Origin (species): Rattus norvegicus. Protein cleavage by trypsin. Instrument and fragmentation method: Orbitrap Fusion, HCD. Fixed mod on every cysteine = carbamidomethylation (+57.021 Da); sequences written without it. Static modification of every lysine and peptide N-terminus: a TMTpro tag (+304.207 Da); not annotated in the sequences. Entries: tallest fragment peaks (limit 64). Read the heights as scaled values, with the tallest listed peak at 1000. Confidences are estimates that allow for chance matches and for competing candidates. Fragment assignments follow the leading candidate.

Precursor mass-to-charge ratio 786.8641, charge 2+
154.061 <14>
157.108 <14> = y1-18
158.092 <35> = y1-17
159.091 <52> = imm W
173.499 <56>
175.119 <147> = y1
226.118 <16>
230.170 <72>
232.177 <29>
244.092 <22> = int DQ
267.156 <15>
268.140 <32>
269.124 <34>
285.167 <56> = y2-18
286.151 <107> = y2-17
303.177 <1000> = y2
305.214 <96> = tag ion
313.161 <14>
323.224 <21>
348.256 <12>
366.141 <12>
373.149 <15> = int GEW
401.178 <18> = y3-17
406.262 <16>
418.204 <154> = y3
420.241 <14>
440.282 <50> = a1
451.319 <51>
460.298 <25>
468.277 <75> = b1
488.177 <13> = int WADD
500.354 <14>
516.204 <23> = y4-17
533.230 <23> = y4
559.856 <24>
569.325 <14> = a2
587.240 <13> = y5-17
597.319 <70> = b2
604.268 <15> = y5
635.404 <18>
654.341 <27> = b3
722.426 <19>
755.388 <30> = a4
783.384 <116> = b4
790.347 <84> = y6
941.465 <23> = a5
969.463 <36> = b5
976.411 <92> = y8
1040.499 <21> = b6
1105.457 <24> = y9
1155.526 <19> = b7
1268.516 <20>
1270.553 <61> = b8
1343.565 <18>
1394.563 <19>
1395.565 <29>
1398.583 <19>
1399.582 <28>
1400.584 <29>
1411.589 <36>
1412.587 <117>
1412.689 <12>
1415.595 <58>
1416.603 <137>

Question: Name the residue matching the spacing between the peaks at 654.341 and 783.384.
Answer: The gap comes to 129.043. The residue that fits is glutamate (E), residue mass 129.043.

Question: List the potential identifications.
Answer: YEGEWADDQR, 99%

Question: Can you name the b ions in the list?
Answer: b1, b2, b3, b4, b5, b6, b7 and b8.